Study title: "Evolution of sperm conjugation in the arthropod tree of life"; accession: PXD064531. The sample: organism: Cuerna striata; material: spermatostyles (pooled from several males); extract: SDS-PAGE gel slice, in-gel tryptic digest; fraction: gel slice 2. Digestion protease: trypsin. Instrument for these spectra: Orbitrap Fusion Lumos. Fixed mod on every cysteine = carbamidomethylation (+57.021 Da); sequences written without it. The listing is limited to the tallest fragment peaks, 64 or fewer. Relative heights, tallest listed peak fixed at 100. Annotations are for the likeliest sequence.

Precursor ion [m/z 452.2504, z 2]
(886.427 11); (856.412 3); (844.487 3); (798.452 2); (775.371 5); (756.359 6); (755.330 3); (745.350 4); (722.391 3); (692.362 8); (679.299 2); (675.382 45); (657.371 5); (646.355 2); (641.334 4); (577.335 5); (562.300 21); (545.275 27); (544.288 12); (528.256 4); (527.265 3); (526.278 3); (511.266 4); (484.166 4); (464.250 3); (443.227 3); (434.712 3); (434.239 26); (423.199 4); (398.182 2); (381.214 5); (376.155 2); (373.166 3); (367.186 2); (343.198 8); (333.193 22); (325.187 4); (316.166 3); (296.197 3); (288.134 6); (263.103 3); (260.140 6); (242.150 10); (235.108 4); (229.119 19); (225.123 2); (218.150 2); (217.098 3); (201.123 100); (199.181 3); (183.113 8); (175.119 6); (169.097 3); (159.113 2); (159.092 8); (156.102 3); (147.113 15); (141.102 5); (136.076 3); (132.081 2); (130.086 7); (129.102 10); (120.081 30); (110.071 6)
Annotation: y1 at 147.113 | y2 at 333.193 | y3 at 434.239 | y4 at 562.300 | y5 at 675.382 | b2 at 229.119 | y1-H2O at 129.102 | y1-NH3 at 130.086 | y2-NH3 at 316.166 | y4-H2O at 544.288 | y4-NH3 at 545.275 | y5-H2O at 657.371 | a2 at 201.123 | int. IQ at 242.150 | int. TW-CO at 260.140 | int. TW at 288.134 | int. IQT-H2O at 325.187 | int. IQT at 343.198 | imm. W at 159.092
Best match: DLIQTWK (prob. 99%)
Elemental formula: C42H66N10O12; Error: +0.1 ppm; Matched intensity: 65%; Backbone bonds with an ion: 5 of 6; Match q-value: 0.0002; From protein: alkaline phosphatase (g.32916, A0A1B6H2P8); Observed mass: 902.486 Da; Residues the ladder does not order: D1-L2